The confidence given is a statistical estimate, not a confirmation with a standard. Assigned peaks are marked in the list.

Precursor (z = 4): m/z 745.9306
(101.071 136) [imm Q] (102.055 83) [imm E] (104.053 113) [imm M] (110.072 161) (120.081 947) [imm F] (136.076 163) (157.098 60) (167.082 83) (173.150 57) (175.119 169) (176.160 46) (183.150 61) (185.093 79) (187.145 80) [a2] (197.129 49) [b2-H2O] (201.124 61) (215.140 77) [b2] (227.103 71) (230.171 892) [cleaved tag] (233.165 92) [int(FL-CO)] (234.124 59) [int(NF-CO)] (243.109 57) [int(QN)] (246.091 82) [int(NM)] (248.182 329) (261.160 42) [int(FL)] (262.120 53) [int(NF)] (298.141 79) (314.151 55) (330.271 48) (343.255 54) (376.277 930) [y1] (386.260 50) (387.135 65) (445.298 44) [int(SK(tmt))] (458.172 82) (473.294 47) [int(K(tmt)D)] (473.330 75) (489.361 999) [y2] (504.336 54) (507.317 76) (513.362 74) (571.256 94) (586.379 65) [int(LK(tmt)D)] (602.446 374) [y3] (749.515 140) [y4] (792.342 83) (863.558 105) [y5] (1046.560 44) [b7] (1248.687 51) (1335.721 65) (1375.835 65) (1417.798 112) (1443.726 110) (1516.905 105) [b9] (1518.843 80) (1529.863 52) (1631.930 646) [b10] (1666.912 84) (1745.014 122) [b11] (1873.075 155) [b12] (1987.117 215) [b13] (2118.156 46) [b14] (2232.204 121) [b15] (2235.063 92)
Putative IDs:
* LTSK(tmt)EEELK(tmt)DIQNMNFLLK(tmt) (near certain)
Mods: a TMT 6/10/11-plex tag on K4, a TMT 6/10/11-plex tag on K9 and a TMT 6/10/11-plex tag on K19; Cleavages seen: 12 of 18; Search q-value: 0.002; From protein: Kinectin (KTN1, Q86UP2); Observed mass: 2979.693 Da

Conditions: The sample was prepared from Homo sapiens. Experimental condition: strain: iPSC line with NKX2-1 GFP and SFTPC tdTomato reporters; material: iPSC-derived alveolar epithelial type 2 cells; genotype: doxycycline-inducible KRAS G12D in AAVS1; extract: whole proteome; tmt mix: doxycycline vs vehicle. Proteolysis: trypsin. The peptides were measured on Q Exactive HF-X. These are deconvoluted peaks, so an ion of higher charge, the precursor included, can appear at its 1+ m/z.